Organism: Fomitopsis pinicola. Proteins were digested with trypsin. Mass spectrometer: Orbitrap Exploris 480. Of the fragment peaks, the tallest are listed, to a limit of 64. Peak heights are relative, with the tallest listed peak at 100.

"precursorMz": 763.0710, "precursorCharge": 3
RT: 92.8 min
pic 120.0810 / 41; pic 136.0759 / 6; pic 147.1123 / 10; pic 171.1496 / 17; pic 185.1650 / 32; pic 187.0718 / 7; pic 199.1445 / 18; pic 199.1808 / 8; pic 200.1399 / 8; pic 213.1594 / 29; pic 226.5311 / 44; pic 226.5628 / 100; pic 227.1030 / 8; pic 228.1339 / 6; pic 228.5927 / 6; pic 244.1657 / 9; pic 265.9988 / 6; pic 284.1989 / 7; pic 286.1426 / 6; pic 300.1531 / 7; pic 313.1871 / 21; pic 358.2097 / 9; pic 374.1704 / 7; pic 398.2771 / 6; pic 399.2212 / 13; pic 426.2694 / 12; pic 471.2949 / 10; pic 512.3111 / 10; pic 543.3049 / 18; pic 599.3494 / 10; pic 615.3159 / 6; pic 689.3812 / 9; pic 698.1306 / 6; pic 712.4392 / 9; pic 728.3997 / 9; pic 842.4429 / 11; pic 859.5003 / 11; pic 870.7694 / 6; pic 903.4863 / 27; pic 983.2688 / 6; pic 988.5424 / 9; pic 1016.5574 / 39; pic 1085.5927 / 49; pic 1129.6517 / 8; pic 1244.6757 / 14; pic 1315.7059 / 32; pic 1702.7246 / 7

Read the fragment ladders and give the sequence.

Precursor record: m/z 763.0710 | charge 3+ | neutral mass 2286.191 Da.

Starting from water plus a proton (19.018), the y series reads from the C-terminus:
y1 147.1123: +128.0945 = K
y2 244.1657: +97.0534 = P
y3 358.2097: +114.0440 = N
y4 471.2949: +113.0852 = L/I
y5 599.3494: +128.0545 = Q
y6 712.4392: +113.0898 = L/I
y7 859.5003: +147.0611 = F
y8 988.5424: +129.0421 = E
y9 1085.5927: +97.0503 = P
Last y ion to MH+: 1201.61 = an open gap

Series: b; read from: N-terminus; start: a proton (1.007):
b2 199.1445: +198.1372 = perhaps V + V
b3 313.1871: +114.0426 = N
b4 426.2694: +113.0823 = L/I

The complement of y 1085.5927 lies 776.34 from b 426.2694: an open gap

Combined: <198.1372>NL<776.34>PEFLQLNPK. These steps give only the mass of each gap. Any L could be I.

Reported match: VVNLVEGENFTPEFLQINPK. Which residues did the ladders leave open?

198.1372 Da is VV, whose residues add up to 198.137.
776.34 Da is VEGENFT, whose residues add up to 776.334.
The whole peptide comes to 2286.190 Da, against 2286.191 measured.

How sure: high
Labelled peaks: 1085.5927 (y9), 120.0810 (Imm-F), 1315.7059 (y11-H2O), 313.1871 (b3), 543.3049 (y9++), 199.1445 (b2), 171.1496 (a2), 399.2212 (LVEG internal), 426.2694 (b4), 859.5003 (y7), 599.3494 (y5), 471.2949 (y4), 147.1123 (y1), 244.1657 (y2), 988.5424 (y8), 728.3997 (PEFLQI internal), 358.2097 (y3), 712.4392 (y6), 374.1704 (PEF internal), 615.3159 (PEFLQ internal), 398.2771 (a4)